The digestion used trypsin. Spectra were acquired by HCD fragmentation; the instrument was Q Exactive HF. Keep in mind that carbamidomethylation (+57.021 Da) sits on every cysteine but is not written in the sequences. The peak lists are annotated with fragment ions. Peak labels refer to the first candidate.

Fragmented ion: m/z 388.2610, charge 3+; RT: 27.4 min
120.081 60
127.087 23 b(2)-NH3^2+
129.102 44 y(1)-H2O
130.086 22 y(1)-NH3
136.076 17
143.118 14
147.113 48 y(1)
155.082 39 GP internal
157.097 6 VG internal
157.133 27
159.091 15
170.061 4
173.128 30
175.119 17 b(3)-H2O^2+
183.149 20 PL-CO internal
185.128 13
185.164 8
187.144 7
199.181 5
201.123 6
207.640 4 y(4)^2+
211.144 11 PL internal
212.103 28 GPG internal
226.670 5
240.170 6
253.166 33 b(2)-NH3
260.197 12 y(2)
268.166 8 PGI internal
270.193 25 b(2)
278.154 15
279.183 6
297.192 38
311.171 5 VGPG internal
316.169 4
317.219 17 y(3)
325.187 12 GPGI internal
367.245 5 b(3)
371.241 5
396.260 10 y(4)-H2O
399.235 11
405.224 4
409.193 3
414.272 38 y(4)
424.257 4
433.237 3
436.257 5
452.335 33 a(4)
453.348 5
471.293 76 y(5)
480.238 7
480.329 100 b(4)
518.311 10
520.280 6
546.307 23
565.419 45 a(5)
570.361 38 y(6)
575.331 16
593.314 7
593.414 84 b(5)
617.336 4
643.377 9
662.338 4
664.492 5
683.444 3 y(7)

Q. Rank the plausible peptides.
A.
1) IRPLLVGPGIK [99%]

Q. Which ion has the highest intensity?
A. The peak at m/z 480.329 is assigned to b(4), which represents the first 4 residues (IRPL), charge 1+.

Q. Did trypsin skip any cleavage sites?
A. Zero.